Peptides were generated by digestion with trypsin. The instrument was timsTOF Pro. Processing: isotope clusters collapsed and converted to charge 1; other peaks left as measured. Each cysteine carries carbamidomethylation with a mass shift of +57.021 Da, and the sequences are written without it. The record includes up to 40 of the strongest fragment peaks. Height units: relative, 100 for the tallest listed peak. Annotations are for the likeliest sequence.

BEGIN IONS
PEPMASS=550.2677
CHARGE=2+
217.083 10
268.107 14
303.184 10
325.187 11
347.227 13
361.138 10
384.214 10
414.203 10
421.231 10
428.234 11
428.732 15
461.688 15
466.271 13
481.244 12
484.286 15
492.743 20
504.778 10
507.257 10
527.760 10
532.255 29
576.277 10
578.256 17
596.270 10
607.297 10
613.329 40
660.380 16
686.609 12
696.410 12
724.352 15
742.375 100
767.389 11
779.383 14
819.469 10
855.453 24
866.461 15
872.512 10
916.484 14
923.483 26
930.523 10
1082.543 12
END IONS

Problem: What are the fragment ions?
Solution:
347.23,y(3) +SIK
484.29,y(4) +H
613.33,y(5) +E
742.38,y(6) +E
855.45,y(7) +I
428.23,y(7)²⁺
466.27,y(4)-H2O
724.35,y(6)-H2O
217.08,a(2)

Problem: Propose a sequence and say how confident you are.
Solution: {"DEIEEHSIK": 0.99}

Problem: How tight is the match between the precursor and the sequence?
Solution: Calc. m/z 550.2669, error +1.4 ppm.

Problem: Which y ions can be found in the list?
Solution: y3, y4, y5, y6 and y7.

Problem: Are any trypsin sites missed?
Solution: Missed cleavages: none.

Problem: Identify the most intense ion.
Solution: m/z 742.375 is assigned as y(6), that is, the last 6 residues (EEHSIK), charge 1+.